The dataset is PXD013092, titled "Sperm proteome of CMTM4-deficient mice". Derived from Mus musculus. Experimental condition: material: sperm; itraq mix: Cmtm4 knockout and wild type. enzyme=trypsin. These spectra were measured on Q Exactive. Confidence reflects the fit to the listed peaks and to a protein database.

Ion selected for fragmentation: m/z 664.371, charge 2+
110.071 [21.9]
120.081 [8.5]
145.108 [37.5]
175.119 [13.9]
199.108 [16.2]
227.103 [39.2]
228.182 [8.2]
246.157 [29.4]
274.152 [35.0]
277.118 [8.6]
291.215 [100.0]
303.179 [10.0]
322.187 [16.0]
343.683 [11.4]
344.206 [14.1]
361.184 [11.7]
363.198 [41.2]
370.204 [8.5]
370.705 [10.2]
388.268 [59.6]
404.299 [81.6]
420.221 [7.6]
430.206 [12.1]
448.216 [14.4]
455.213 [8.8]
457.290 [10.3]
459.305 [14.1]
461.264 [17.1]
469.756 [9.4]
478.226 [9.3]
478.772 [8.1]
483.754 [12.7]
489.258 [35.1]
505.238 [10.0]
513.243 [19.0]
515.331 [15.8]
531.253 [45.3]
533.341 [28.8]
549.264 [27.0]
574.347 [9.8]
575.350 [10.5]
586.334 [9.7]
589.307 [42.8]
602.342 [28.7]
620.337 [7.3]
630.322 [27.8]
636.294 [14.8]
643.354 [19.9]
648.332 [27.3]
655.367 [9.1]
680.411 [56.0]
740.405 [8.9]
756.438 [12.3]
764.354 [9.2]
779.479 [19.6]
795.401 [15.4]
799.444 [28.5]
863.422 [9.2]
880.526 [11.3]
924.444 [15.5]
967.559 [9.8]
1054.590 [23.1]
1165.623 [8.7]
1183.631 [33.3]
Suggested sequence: (itraq4)-ESSTVFELK(itraq4)
Certainty: 99%
Elemental formula: C54[13C]6H98N12[15N]2O19
Calculated mass: 1326.7275 Da
Backbone bonds with an ion: 8 of 8
Taxon: Mus musculus
Annotation: 120.081 [immonium F] | 145.108 [whole tag] | 246.157 [a1] | 274.152 [b1] | 277.118 [int. FE] | 291.215 [y1] | 361.184 [b2] | 404.299 [y2] | 420.221 [a3] | 430.206 [b3-H2O] | 448.216 [b3] | 515.331 [y3-H2O] | 531.253 [b4-H2O] | 533.341 [y3] | 549.264 [b4] | 620.337 [a5] | 630.322 [b5-H2O] | 648.332 [b5] | 655.367 [prec-H2O 2+] | 680.411 [y4] | 779.479 [y5] | 795.401 [b6] | 880.526 [y6] | 924.444 [b7] | 967.559 [y7] | 1054.590 [y8]